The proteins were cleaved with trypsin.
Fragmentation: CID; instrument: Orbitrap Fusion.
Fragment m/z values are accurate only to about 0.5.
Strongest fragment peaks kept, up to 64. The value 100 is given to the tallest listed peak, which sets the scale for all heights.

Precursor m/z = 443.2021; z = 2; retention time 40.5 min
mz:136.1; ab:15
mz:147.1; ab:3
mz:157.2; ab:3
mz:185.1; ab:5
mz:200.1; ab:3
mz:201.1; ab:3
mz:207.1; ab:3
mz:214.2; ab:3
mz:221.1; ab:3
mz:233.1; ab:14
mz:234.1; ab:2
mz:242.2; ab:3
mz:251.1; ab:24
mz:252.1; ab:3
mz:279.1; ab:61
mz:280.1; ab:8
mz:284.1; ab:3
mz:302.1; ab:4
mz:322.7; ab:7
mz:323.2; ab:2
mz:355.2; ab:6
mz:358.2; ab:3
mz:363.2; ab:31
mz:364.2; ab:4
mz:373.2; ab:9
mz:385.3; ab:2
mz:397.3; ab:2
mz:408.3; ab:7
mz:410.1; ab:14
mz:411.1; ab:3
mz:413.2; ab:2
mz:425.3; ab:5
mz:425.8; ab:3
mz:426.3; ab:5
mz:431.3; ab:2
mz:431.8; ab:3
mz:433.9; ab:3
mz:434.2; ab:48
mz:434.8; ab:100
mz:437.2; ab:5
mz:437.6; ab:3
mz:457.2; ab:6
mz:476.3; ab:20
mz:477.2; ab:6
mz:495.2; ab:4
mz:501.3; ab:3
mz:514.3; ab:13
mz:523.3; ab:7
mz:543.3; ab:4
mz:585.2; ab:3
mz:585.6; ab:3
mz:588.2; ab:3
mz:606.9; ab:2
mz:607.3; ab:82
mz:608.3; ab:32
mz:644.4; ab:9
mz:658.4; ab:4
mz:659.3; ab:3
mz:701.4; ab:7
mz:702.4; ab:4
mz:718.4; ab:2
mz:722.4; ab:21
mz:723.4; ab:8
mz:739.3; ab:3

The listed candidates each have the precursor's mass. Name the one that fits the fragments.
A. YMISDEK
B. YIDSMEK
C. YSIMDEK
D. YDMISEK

Answer: D (YDMISEK). b and y ions matched in the spectrum: 5 for A, 3 for B, 6 for C and 9 for D.

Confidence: 95%
Fragment ions:
| m/z | ion |
|---|---|
| 607.3 | y5 |
| 279.1 | b2 |
| 434.2 | p-H2O++ |
| 608.3 | y5 13C |
| 363.2 | y3 |
| 251.1 | a2 |
| 722.4 | y6 |
| 476.3 | y4 |
| 410.1 | b3 |
| 723.4 | y6 13C |
| 523.3 | b4 |
| 477.2 | y4 13C |
| 364.2 | y3 13C |
| 411.1 | b3 13C |
| 739.3 | b6 |
| 147.1 | y1 |